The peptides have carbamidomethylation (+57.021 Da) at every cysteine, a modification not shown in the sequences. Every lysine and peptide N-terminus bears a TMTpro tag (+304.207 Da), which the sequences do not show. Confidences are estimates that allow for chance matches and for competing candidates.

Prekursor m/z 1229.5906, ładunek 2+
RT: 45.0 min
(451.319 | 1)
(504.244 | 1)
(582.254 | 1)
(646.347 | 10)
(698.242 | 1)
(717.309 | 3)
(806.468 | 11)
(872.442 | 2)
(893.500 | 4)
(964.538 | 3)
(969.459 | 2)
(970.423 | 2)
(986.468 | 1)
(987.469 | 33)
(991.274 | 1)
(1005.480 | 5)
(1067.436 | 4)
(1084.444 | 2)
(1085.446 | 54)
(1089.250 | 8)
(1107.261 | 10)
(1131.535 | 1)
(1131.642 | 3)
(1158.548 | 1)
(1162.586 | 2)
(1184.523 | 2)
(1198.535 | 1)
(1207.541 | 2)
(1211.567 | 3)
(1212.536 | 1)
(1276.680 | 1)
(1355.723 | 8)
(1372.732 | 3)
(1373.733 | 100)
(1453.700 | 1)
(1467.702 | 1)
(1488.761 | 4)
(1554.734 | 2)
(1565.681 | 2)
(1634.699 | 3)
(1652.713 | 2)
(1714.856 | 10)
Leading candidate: SQGS[+79.9663]PEDPPSQASPGSNK
Est. probability: 75%
Other contenders: S[+79.9663]QGSPEDPPSQASPGSNK 15%
From protein: GEM-interacting protein (Gmip, Q6PGG2)
Location: 235-252
Protein's organism: Mus musculus
Identified fragments under the best match: 451.319 y1 | 806.468 y5 | 893.500 y6 | 964.538 y7 | 1276.680 y10 | 1373.733 y11 | 1488.761 y12 | 1714.856 y14 | 970.423 b6 | 1085.446 b7 | 1565.681 b12 | 1652.713 b13 | 1355.723 y11-H2O | 646.347 b4-H3PO4 | 872.442 b6-H3PO4 | 987.469 b7-H3PO4 | 1067.436 b7-H2O | 1467.702 b12-H3PO4 | 1554.734 b13-H3PO4 | 1634.699 b13-H2O

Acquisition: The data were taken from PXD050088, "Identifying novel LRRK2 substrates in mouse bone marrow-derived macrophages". The origin of the sample is Mus musculus. Experimental condition: material: bone marrow-derived macrophages. enzyme=trypsin. For these measurements the instrument was Orbitrap Eclipse and fragmentation was done by CID.